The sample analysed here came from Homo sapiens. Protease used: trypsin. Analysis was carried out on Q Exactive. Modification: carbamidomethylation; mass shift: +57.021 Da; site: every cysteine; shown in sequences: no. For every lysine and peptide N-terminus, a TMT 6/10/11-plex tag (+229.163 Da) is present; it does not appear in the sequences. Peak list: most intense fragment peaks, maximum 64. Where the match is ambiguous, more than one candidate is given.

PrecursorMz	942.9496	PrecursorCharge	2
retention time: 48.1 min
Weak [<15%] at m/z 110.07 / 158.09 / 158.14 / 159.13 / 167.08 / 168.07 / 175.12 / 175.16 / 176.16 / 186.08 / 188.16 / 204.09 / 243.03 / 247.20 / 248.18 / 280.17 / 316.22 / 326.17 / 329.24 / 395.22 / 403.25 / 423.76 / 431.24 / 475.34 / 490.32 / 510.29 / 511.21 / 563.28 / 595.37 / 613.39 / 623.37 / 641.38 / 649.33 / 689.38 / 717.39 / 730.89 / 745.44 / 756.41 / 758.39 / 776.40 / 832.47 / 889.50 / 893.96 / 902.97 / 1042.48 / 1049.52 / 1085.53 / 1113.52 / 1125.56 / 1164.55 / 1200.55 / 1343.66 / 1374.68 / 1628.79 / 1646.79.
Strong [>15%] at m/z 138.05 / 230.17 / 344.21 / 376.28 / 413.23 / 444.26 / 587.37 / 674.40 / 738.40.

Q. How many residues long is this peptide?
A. 13 residues.

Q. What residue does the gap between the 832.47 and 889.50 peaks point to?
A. A gap of 57.03 fits glycine (G), residue mass 57.02.

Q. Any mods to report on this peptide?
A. Yes. Modification(s): phosphorylation on S2.

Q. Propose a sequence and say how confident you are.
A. NS[+79.9663]PLDCGSASPNK
Match probability: 0.99
Alternative assignments: -

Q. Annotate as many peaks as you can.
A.
ion	m/z
whole tag	230.17
a(1)	316.22
internal-PLD	326.17
b(1)	344.21
y(1)	376.28
b(2)-H3PO4	413.23
y(2)	490.32
b(3)-H3PO4	510.29
b(2)	511.21
y(3)	587.37
b(4)-H3PO4	623.37
y(4)	674.40
b(5)-H3PO4	738.40
y(5)	745.44
y(6)	832.47
y(7)	889.50
precursor-H3PO4++	893.96
b(8)-H3PO4	1042.48
y(8)	1049.52
b(9)-H3PO4	1113.52
y(9)	1164.55
b(10)-H3PO4	1200.55
y(11)	1374.68

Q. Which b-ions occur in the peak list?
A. b1 and b2.

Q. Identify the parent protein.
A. Ankyrin repeat domain-containing protein 17 (ANKRD17, O75179), residues 2058 to 2070.

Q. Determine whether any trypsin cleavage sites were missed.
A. It has none.

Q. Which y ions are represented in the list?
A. y1, y2, y3, y4, y5, y6, y7, y8, y9 and y11.